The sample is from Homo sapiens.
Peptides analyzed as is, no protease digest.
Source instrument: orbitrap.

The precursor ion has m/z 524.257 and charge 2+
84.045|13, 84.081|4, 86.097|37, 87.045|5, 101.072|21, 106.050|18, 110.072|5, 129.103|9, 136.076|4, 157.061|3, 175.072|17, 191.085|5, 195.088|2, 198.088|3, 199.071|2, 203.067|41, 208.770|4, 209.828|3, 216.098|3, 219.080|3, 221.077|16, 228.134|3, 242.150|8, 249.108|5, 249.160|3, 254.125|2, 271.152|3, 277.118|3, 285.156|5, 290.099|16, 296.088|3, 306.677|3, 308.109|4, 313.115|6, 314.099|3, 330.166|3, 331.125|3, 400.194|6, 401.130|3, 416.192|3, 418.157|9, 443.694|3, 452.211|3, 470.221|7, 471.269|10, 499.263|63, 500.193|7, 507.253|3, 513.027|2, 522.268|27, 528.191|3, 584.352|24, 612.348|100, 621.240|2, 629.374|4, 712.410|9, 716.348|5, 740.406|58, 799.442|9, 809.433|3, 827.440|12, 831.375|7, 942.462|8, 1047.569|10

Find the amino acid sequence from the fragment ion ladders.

Taking the precursor at m/z 524.257 with its charge of 2+, we get a neutral mass of 1046.499 Da.

y series, C-terminal end first, starting from the mass of water plus a proton (19.018):
y1 106.050: +87.032 = S
y2 221.077: +115.027 = D
y3 308.109: +87.032 = S
Difference between MH+ and the last y ion: 739.40 = a stretch of undetermined residues

b ions, from the N-terminus, starting at a proton (1.007):
b2 271.152: +270.145 = a gap that could be N + R
b3 400.194: +129.042 = E
b4 499.263: +99.069 = V
b5 612.348: +113.085 = L/I
b6 740.406: +128.058 = Q
b7 827.440: +87.034 = S
b8 942.462: +115.022 = D
Delta mass, final b ion to full peptide (MH+ minus water): 87.03 = S

Result: [gap 270.145]EVLQSDS, incomplete where a mass is shown. I and L are not distinguished.

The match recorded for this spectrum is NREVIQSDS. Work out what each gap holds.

NR weighs 270.144, for the gap of 270.145.
The whole peptide comes to 1046.499 Da, against 1046.499 measured.

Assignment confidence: 99%
Ion assignments: 84.05 -> immonium E-18 | 86.10 -> immonium L/I | 101.07 -> immonium Q | 106.05 -> y1 | 198.09 -> QS-18 internal | 203.07 -> y2-18 | 216.10 -> QS internal | 221.08 -> y2 | 242.15 -> IQ internal | 254.13 -> b2-17 | 271.15 -> b2 | 290.10 -> y3-18 | 306.68 -> b5^2+ | 308.11 -> y3 | 313.12 -> QSD-18 internal | 331.13 -> QSD internal | 400.19 -> b3 | 418.16 -> y4-18 | 471.27 -> a4 | 499.26 -> b4 | 584.35 -> a5 | 612.35 -> b5 | 712.41 -> a6 | 740.41 -> b6 | 799.44 -> a7 | 809.43 -> b7-18 | 827.44 -> b7 | 942.46 -> b8